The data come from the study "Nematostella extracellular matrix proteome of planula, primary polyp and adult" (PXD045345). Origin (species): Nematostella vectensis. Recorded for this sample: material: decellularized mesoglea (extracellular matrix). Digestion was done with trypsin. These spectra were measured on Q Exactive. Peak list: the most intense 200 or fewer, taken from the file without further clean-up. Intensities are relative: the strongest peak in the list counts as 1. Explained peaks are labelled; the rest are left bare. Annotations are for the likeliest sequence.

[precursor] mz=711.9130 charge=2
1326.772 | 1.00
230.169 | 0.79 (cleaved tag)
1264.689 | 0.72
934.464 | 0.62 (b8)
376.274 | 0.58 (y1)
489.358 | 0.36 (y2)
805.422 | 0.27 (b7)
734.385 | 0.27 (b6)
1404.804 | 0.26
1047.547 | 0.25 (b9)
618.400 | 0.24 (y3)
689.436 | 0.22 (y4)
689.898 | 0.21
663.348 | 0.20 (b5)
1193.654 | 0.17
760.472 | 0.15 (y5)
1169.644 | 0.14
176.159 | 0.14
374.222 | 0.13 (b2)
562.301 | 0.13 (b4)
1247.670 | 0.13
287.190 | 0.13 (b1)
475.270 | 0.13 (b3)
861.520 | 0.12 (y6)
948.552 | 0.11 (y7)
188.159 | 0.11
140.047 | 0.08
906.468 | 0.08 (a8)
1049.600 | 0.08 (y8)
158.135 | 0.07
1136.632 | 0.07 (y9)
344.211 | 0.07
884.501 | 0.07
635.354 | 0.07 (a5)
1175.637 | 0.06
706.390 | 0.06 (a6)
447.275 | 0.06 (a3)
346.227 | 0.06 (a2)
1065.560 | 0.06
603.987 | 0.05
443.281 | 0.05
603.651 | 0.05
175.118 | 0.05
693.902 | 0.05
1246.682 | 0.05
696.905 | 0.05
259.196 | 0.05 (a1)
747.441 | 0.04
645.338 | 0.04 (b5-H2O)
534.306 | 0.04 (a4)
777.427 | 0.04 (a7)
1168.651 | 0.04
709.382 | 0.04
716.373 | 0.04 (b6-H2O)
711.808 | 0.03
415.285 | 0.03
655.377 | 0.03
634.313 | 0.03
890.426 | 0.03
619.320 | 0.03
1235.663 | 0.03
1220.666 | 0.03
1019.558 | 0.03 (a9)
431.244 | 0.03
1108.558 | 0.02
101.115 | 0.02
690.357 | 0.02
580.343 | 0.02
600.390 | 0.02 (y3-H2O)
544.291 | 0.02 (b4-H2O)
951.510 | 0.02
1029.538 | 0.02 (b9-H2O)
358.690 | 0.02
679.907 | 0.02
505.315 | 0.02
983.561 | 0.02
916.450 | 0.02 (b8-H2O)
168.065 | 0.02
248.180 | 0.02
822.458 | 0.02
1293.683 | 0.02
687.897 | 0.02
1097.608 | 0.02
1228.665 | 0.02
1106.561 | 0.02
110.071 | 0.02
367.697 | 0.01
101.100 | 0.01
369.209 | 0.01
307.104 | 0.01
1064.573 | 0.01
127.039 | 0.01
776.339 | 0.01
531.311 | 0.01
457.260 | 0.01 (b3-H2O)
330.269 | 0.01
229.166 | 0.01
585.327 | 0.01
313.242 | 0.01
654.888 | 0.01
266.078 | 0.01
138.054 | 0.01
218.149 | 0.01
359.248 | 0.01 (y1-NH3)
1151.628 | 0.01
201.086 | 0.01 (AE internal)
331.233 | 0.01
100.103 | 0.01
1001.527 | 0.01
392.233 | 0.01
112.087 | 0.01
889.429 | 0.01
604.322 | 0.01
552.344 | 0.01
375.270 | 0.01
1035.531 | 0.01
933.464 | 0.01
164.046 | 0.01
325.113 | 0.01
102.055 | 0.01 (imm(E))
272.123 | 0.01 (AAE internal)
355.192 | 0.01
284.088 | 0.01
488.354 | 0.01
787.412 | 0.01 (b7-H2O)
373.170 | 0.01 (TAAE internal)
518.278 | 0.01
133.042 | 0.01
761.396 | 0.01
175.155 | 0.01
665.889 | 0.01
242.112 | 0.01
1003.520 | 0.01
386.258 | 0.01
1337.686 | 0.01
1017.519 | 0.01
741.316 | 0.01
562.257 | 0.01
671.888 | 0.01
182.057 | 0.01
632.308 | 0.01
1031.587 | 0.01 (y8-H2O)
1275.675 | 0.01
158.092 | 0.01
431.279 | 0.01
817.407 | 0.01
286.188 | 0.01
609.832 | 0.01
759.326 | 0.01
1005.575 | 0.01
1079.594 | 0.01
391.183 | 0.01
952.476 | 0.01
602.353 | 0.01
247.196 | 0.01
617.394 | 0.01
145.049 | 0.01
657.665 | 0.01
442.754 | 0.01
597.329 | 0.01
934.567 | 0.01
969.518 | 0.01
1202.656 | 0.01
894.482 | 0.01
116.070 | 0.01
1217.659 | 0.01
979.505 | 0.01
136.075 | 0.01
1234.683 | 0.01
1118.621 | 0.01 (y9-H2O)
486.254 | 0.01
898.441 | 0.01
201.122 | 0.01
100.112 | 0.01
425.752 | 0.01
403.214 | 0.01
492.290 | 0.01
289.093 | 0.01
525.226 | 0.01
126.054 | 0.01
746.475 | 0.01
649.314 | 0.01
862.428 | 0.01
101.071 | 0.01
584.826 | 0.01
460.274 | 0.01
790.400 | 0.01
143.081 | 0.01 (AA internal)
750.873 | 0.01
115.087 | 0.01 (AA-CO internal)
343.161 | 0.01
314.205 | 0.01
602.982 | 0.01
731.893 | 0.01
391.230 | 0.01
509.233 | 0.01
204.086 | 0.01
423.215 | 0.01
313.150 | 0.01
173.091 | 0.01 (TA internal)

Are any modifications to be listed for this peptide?
Yes, the peptide has a TMT 6/10/11-plex tag on the N-terminus and a TMT 6/10/11-plex tag on K10.

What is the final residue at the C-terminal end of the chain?
Lysine, i.e. K.

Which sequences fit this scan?
(+229.16)-GSTSTAAEIK(+229.16)
Chance of being right: 99%